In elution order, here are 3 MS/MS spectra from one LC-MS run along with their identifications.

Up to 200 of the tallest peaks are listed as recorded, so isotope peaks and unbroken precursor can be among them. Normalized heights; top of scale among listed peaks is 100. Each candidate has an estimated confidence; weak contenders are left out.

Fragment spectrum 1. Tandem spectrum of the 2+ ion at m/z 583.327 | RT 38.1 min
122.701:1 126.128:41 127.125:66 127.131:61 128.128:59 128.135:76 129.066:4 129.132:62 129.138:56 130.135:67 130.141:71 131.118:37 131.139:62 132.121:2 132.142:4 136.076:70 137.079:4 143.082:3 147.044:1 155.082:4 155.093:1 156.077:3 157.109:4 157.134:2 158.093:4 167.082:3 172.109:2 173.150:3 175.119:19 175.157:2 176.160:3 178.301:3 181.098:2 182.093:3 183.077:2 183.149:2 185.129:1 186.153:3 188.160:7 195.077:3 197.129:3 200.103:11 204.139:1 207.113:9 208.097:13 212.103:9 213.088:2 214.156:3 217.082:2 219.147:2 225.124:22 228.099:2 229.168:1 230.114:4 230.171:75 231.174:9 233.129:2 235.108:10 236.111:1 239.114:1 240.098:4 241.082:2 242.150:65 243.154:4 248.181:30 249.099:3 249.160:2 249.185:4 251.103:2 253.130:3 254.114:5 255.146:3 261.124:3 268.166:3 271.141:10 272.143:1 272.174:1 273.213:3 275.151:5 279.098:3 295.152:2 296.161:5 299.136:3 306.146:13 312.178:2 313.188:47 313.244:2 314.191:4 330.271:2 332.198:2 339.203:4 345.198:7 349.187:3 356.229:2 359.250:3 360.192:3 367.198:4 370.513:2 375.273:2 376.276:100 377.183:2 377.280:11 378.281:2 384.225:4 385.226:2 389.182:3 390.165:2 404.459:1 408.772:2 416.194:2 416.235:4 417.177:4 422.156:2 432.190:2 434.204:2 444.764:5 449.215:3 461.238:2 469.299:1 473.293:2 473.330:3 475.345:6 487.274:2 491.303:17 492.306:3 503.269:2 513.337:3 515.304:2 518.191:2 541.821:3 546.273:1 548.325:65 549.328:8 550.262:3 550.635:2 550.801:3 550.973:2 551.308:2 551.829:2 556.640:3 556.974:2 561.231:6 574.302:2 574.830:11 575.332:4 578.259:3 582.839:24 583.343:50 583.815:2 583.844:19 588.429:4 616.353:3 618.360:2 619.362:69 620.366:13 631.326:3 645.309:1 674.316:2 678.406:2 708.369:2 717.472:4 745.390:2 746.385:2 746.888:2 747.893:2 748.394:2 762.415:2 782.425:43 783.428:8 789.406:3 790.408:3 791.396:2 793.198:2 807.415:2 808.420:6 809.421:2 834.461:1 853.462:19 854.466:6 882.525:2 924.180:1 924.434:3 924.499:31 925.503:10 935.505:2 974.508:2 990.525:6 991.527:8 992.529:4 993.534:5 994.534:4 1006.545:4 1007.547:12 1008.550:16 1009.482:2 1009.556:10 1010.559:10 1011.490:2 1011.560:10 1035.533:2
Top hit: LQAAYAGDK(+229.16)
Probability: 0.99
Runners-up: none close
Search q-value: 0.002
Observed mass: 1164.639 Da
Order not fixed by the main ion series: L1-Q2
Ion assignments: tag reporter = 126.128 | tag reporter = 127.125 | tag reporter = 127.131 | tag reporter = 128.128 | tag reporter = 128.135 | int(AG) = 129.066 | tag reporter = 129.132 | tag reporter = 129.138 | tag reporter = 130.135 | tag reporter = 130.141 | tag reporter = 131.139 | tag reporter isotope = 132.142 | imm Y = 136.076 | imm Y isotope = 137.079 | int(AA) = 143.082 | int(QA-CO) = 172.109 | int(QA) = 200.103 | int(AY-CO) = 207.113 | a2+ = 214.156 | b2-NH3+ = 225.124 | cleaved tag = 230.171 | cleaved tag isotope = 231.174 | int(AY) = 235.108 | int(AY) isotope = 236.111 | b2+ = 242.150 | b2+ isotope = 243.154 | int(QAA) = 271.141 | int(QAA) isotope = 272.143 | b3-NH3+ = 296.161 | int(AAY) = 306.146 | b3+ = 313.188 | b3+ isotope = 314.191 | a4+ = 356.229 | y1-NH3+ = 359.250 | b4-NH3+ = 367.198 | y1+ = 376.276 | int(AAYA) = 377.183 | y1+ isotope = 377.280 | y1+ 2nd isotope = 378.281 | b4+ = 384.225 | b4+ isotope = 385.226 | int(QAAY) = 434.204 | y2-H2O+ = 473.293 | y2+ = 491.303 | y2+ isotope = 492.306 | y3+ = 548.325 | y3+ isotope = 549.328 | y4+ = 619.362 | y4+ isotope = 620.366 | y5+ = 782.425 | y5+ isotope = 783.428 | y6+ = 853.462 | y6+ isotope = 854.466 | y7+ = 924.499 | y7+ isotope = 925.503 | y8-NH3+ = 1035.533

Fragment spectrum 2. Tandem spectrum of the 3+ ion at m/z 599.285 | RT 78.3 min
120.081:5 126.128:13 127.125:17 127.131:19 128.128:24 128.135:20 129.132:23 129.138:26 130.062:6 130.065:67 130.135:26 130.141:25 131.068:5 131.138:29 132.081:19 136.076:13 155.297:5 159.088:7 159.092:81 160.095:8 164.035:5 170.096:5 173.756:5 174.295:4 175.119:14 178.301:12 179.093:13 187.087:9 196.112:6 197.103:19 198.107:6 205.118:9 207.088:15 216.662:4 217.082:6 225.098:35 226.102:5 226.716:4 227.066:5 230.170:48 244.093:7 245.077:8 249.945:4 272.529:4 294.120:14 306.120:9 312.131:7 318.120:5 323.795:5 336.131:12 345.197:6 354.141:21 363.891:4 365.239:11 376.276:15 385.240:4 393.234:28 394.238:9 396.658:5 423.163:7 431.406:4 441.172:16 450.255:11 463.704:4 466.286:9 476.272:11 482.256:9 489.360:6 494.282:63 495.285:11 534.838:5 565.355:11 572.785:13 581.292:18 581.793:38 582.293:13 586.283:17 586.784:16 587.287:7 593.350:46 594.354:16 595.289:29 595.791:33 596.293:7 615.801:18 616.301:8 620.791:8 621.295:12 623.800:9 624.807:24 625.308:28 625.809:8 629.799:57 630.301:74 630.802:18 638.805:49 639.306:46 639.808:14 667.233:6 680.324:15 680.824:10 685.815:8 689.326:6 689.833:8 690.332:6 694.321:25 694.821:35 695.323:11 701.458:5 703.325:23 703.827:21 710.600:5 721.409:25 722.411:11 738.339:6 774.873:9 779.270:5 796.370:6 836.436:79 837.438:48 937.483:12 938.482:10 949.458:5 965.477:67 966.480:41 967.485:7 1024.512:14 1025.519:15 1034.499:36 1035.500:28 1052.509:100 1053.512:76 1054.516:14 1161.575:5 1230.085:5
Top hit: (+229.16)-YTVQDESHSEWVS
Probability: 0.99
Runners-up: none close
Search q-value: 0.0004
Observed mass: 1794.833 Da
Order not fixed by the main ion series: V12-S13
Ion assignments: tag reporter = 126.128 | tag reporter = 127.125 | tag reporter = 127.131 | tag reporter = 128.128 | tag reporter = 128.135 | tag reporter = 129.132 | tag reporter = 129.138 | tag reporter = 130.135 | tag reporter = 130.141 | tag reporter = 131.138 | imm Y = 136.076 | imm W = 159.092 | imm W isotope = 160.095 | int(SH-CO) = 197.103 | int(SH-CO) isotope = 198.107 | y2+ = 205.118 | int(SH-H2O) = 207.088 | int(ES) = 217.082 | int(SH) = 225.098 | int(SH) isotope = 226.102 | int(DE-H2O) = 227.066 | cleaved tag = 230.170 | int(QD) = 244.093 | int(DE) = 245.077 | int(SHS-H2O) = 294.120 | int(SHS) = 312.131 | int(ESH-H2O) = 336.131 | int(ESH) = 354.141 | a1+ = 365.239 | b1+ = 393.234 | b1+ isotope = 394.238 | int(ESHS) = 441.172 | a2+ = 466.286 | b2-H2O+ = 476.272 | b2+ = 494.282 | b2+ isotope = 495.285 | a3+ = 565.355 | b8-H2O++ = 586.283 | b8-H2O++ isotope = 586.784 | b8-H2O++ 2nd isotope = 587.287 | b3+ = 593.350 | b3+ isotope = 594.354 | b8++ = 595.289 | b8++ isotope = 595.791 | b8++ 2nd isotope = 596.293 | b9-H2O++ = 629.799 | b9-H2O++ isotope = 630.301 | b9-H2O++ 2nd isotope = 630.802 | b9++ = 638.805 | b9++ isotope = 639.306 | b9++ 2nd isotope = 639.808 | b10-H2O++ = 694.321 | b10-H2O++ isotope = 694.821 | b10-H2O++ 2nd isotope = 695.323 | b10++ = 703.325 | b10++ isotope = 703.827 | b4+ = 721.409 | b4+ isotope = 722.411 | b11++ = 796.370 | b5+ = 836.436 | b5+ isotope = 837.438 | a6+ = 937.483 | a6+ isotope = 938.482 | b6+ = 965.477 | b6+ isotope = 966.480 | b6+ 2nd isotope = 967.485 | a7+ = 1024.512 | a7+ isotope = 1025.519 | b7-H2O+ = 1034.499 | b7-H2O+ isotope = 1035.500 | b7+ = 1052.509 | b7+ isotope = 1053.512 | b7+ 2nd isotope = 1054.516

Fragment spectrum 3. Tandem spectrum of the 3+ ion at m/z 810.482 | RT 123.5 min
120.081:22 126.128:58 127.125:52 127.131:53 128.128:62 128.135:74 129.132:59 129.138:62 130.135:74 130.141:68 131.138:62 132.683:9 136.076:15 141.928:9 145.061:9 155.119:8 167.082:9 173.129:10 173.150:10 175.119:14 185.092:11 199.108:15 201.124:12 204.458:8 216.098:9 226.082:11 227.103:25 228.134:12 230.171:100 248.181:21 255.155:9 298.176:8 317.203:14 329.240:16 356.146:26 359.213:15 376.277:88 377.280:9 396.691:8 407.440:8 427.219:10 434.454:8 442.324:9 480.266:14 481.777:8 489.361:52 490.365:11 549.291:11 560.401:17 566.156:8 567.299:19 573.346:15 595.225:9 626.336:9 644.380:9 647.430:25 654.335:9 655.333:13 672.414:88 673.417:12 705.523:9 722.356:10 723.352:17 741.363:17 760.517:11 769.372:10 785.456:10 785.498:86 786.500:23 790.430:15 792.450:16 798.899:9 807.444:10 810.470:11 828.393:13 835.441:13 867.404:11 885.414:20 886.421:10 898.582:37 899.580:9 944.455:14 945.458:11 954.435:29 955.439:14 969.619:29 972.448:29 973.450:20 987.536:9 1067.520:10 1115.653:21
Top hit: (+229.16)-VLTEIIASRTPEELSAIK(+229.16) as its M+1 isotope
Probability: 0.90
Runners-up: none close
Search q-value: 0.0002
Observed mass: 2428.424 Da (M+1 peak)
Order not fixed by the main ion series: T3-E4, S8-T10, P11-E13
Ion assignments: tag reporter = 126.128 | tag reporter = 127.125 | tag reporter = 127.131 | tag reporter = 128.128 | tag reporter = 128.135 | tag reporter = 129.132 | tag reporter = 129.138 | tag reporter = 130.135 | tag reporter = 130.141 | tag reporter = 131.138 | cleaved tag = 230.171 | b1+ = 329.240 | int(PEE) = 356.146 | y1+ = 376.277 | y1+ isotope = 377.280 | b2+ = 442.324 | y2+ = 489.361 | y2+ isotope = 490.365 | y3+ = 560.401 | y4+ = 647.430 | b4+ = 672.414 | b4+ isotope = 673.417 | y5+ = 760.517 | b5+ = 785.498 | b5+ isotope = 786.500 | b6+ = 898.582 | b6+ isotope = 899.580 | b7+ = 969.619 | y8+ = 1115.653

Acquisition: Sample organism: Mus musculus. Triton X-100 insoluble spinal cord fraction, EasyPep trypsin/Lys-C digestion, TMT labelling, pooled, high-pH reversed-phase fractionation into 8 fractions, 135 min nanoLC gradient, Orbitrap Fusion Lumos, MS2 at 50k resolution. Experimental condition: material: spinal cord, Triton X-100 insoluble fraction; extract: 0.5% Triton X-100 insoluble fraction. Digested with trypsin. Instrument = Orbitrap Fusion Lumos.